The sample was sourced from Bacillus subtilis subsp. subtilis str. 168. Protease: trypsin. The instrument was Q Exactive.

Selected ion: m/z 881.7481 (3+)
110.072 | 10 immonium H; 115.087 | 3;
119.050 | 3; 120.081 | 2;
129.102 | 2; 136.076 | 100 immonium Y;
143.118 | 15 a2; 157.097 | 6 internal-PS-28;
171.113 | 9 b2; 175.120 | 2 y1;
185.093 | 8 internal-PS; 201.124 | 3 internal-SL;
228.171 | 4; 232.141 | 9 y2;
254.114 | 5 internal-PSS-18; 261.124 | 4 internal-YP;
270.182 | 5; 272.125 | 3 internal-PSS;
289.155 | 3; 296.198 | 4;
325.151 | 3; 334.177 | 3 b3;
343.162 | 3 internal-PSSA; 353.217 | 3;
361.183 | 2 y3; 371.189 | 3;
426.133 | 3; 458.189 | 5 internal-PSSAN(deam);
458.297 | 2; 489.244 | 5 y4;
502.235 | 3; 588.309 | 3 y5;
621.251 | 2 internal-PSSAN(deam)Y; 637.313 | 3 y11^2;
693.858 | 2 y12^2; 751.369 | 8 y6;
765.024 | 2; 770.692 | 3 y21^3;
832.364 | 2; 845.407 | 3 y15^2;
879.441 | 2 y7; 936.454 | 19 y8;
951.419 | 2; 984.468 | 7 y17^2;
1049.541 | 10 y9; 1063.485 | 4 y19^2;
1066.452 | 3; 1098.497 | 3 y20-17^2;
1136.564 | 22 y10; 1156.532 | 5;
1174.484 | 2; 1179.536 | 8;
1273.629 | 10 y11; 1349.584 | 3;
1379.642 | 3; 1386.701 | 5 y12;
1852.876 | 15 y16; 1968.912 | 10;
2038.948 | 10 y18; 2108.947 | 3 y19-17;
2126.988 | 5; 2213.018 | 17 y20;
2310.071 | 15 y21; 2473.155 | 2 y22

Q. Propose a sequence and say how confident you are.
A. GIYPSSAN(deam)YSTDLHSLGQYVQEGR (98%)